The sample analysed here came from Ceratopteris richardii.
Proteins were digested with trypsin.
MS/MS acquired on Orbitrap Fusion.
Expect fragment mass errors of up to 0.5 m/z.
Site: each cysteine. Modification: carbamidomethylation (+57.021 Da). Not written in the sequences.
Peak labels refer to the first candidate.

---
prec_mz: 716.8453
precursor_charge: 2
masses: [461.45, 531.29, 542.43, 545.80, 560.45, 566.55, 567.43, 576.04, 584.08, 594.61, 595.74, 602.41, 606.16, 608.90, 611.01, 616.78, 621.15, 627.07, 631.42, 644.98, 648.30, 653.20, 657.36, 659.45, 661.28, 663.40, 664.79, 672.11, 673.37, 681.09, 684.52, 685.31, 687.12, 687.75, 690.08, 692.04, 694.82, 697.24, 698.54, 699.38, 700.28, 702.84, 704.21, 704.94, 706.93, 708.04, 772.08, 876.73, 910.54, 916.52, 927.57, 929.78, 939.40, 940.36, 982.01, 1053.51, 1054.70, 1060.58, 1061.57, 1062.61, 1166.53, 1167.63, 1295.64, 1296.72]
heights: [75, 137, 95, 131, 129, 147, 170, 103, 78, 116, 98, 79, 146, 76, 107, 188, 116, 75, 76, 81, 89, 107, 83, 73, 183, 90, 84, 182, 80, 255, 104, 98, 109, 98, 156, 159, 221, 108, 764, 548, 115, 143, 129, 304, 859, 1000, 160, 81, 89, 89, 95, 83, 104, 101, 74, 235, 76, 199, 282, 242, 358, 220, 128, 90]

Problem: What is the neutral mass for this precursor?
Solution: The neutral mass is 1431.676 Da, from (m/z − 1.00728) × 2.

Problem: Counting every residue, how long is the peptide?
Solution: Residues: 12.

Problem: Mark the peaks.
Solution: [(661.28, "y6"), (939.40, "y8 +YD"), (1053.51, "y9 +N"), (1166.53, "y10 +L"), (584.08, "y10^2"), (1295.64, "y11 +E"), (648.30, "y11^2"), (657.36, "b5"), (772.08, "b6 +D"), (461.45, "y8-18^2"), (708.04, "prec-18^2"), (1054.70, "y9 13C"), (1167.63, "y10 13C"), (1296.72, "y11 13C")]

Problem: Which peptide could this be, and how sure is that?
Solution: HELNYDQTSLGR
How sure: very high, 99%